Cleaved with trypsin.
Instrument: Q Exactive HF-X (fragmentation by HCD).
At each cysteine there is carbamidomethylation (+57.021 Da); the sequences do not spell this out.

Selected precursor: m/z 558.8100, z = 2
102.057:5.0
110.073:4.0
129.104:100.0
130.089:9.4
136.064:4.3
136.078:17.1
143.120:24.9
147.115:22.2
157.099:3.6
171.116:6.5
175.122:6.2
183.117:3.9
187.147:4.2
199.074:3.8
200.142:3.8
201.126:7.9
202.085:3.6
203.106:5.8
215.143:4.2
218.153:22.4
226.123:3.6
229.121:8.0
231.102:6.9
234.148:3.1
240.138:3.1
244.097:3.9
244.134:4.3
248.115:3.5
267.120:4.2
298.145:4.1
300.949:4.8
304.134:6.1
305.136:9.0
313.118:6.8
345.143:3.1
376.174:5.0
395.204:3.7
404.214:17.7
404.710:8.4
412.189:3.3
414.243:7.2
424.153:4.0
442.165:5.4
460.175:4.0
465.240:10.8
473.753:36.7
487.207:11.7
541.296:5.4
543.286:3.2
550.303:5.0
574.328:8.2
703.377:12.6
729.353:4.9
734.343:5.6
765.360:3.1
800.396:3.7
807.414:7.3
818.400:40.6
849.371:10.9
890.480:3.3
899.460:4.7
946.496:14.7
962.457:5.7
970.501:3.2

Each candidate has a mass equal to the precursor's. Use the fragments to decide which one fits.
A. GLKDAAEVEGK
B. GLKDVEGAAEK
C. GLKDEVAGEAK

Answer: C (GLKDEVAGEAK). Per candidate, the matched b and y ions number 7 for A, 7 for B and 11 for C.

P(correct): 0.90
Marked peaks: 102.057 -> E immonium, 129.104 -> y1-H2O, 130.089 -> y1-NH3, 143.120 -> a2, 147.115 -> y1, 171.116 -> b2, 200.142 -> y2-H2O, 201.126 -> y2-NH3, 218.153 -> y2, 229.121 -> EV internal, 244.134 -> KD internal, 414.243 -> b4, 465.240 -> y9-NH3++, 473.753 -> y9++, 543.286 -> b5, 574.328 -> y6, 703.377 -> y7, 800.396 -> y8-H2O, 818.400 -> y8, 899.460 -> b9, 946.496 -> y9, 970.501 -> b10